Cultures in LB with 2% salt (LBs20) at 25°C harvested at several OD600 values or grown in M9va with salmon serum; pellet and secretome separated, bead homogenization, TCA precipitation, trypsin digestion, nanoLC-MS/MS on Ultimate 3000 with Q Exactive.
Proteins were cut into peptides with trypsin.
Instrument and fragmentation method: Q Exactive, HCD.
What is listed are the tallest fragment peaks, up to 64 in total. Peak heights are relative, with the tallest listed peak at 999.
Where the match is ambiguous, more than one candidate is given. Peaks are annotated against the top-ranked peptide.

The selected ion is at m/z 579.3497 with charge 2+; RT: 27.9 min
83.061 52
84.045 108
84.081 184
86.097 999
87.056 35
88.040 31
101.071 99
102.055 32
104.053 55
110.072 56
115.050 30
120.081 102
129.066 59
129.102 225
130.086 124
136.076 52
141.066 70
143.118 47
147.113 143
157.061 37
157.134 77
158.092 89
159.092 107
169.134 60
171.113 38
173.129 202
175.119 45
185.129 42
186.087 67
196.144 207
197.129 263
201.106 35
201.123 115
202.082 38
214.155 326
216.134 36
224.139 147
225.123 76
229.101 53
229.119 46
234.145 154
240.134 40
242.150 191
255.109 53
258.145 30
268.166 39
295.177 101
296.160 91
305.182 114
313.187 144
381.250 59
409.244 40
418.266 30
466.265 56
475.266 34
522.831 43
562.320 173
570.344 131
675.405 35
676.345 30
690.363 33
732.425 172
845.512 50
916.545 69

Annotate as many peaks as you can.
mz,ion
84.045,Q-NH3 immonium
84.081,K-NH3 immonium
86.097,L/I immonium
101.071,a1
129.102,y1-H2O
130.086,y1-NH3
143.118,LG-CO internal
147.113,y1
157.134,LA-CO internal
171.113,LG internal
173.129,SL-CO internal
185.129,LA internal
201.123,SL internal
214.155,a2
216.134,y2-H2O
224.139,b2-H2O
225.123,b2-NH3
234.145,y2
240.134,IGS-H2O internal
242.150,b2
258.145,IGS internal
295.177,b3-H2O
296.160,b3-NH3
305.182,y3
313.187,b3
409.244,b4-NH3
418.266,y4
466.265,b5-NH3
562.320,y6
570.344,parent-H2O++
675.405,y7
732.425,y8
845.512,y9
916.545,y10

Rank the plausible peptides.
QLALGIGSLASK
Est. probability: 99%
Runners-up: nothing close

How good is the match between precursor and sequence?
The calculated m/z is 579.3481, so the error is +2.8 ppm.

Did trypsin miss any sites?
Count: 0.